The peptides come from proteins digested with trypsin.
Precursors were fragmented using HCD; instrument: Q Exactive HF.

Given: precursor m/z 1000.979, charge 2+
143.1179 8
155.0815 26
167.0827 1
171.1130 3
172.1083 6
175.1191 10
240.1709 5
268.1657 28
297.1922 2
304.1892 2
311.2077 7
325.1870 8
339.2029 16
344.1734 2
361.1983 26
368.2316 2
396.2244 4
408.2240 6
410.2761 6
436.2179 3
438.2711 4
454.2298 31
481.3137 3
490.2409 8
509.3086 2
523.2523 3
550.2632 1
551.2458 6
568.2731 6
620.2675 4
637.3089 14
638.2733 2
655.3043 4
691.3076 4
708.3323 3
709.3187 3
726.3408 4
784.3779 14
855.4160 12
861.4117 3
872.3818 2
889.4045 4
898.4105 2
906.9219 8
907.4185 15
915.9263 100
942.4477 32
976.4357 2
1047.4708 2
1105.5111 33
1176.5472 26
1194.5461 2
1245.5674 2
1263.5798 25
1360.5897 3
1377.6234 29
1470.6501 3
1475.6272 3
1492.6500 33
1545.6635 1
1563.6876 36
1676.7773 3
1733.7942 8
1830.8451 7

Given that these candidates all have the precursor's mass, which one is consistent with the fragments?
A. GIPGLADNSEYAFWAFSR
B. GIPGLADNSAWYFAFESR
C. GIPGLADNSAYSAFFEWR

Pick C, GIPGLADNSAYSAFFEWR.

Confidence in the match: very high
Interpreted peaks:
ion	m/z
y1 +R	175.1191
y2 +W	361.1983
y3 +E	490.2409
y4 +F	637.3089
y5 +F	784.3779
y6 +A	855.4160
y7 +S	942.4477
y8 +Y	1105.5111
y9 +A	1176.5472
y10 +S	1263.5798
y11 +N	1377.6234
y12 +D	1492.6500
y13 +A	1563.6876
y14 +L	1676.7773
y15 +G	1733.7942
y16 +P	1830.8451
y16++	915.9263
b2 +GI	171.1130
b3 +P	268.1657
b4 +G	325.1870
b5 +L	438.2711
b6 +A	509.3086
y2-NH3	344.1734
y10-H2O	1245.5674
y11-NH3	1360.5897
y12-NH3	1475.6272
y13-H2O	1545.6635
y16-H2O++	906.9219
y16-NH3++	907.4185
a2	143.1179
a3	240.1709
a4	297.1922
a5	410.2761
a6	481.3137
internal-PG	155.0815
internal-PGLA	339.2029
internal-PGLAD	454.2298
internal-PGLADN	568.2731